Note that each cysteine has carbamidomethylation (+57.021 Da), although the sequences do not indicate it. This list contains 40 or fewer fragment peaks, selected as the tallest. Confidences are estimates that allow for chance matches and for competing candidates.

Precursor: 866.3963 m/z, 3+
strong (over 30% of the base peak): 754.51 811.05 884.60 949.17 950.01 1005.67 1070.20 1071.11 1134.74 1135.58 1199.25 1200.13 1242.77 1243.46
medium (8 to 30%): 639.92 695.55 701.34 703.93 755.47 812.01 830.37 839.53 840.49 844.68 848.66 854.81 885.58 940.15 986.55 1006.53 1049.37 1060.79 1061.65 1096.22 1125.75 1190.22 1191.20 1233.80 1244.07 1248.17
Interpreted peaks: 1049.37 -> y9, 639.92 -> y12²⁺ +GGD, 703.93 -> y13²⁺ +Q, 754.51 -> y14²⁺ +T, 811.05 -> y15²⁺ +L, 884.60 -> y16²⁺ +F, 949.17 -> y17²⁺ +E, 1005.67 -> y18²⁺ +I, 1070.20 -> y19²⁺ +E, 1134.74 -> y20²⁺ +E, 1199.25 -> y21²⁺ +E, 1242.77 -> y22²⁺ +S, 701.34 -> b6, 830.37 -> b7 +E, 1190.22 -> y21-H2O²⁺
Leading candidate: ISEEEIEFLTQGGDPYSHESAMK, probability 0.99
Elemental formula: C112H169N27O42S
Theoretical neutral mass: 2596.1639 Da
Share of listed intensity explained: 59%
Bond coverage: 12 of 22
Protein: fructokinase (KP509_06G039100, A0A8T2ULY2)

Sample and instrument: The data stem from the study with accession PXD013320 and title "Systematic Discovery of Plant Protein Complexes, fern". Organism of origin: Ceratopteris richardii. Conditions of this sample: run type: fraction series; material: frond extract; extract: native extract, size exclusion chromatography. Proteins were cut into peptides with trypsin. The data come from Orbitrap Fusion. Low-resolution MS/MS; allow 0.5 m/z on fragment masses.